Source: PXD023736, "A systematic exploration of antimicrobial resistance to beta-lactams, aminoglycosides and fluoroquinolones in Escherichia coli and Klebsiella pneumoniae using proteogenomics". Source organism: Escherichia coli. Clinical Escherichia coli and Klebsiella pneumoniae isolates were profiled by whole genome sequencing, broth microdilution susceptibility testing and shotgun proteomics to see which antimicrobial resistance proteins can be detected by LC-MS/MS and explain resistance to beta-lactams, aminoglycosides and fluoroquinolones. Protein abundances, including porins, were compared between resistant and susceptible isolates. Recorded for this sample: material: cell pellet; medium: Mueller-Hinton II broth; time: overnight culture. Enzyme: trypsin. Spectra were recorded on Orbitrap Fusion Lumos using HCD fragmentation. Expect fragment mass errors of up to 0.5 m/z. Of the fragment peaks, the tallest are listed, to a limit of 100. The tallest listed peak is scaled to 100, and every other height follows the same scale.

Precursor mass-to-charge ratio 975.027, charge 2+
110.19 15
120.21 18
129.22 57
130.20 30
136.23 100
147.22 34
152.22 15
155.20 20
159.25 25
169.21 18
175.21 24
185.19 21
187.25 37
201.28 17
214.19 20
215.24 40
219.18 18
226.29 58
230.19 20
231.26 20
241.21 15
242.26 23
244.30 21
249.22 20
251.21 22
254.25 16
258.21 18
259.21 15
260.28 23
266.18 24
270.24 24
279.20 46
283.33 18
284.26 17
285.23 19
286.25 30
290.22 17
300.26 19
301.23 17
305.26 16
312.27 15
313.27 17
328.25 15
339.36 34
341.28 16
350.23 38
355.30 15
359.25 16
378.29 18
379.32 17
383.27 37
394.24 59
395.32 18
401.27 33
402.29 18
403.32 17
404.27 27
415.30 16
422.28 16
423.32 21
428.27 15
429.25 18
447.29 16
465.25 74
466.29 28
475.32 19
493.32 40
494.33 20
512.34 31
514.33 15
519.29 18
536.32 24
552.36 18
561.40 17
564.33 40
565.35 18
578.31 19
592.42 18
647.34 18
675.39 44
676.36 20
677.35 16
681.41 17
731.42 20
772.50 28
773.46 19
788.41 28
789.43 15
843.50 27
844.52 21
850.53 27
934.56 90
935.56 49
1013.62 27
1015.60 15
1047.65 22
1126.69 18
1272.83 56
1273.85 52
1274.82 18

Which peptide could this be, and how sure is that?
VDYDAIPKLPGVEEYIK
Probability: 0.90
Runners-up: none close

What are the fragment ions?
129.22: y1-H2O, 136.23: immonium Y, 147.22: y1, 187.25: a2, 215.24: b2, 242.26: y2-H2O, 260.28: y2, 350.23: a3, 378.29: b3, 423.32: y3, 465.25: a4, 475.32: b4-H2O, 493.32: b4, 536.32: a5, 552.36: y4, 564.33: b5, 565.35: b5 isotope, 681.41: y5, 934.56: y8, 935.56: y8 isotope, 1015.60: b9, 1047.65: y9, 1272.83: y11, 1273.85: y11 isotope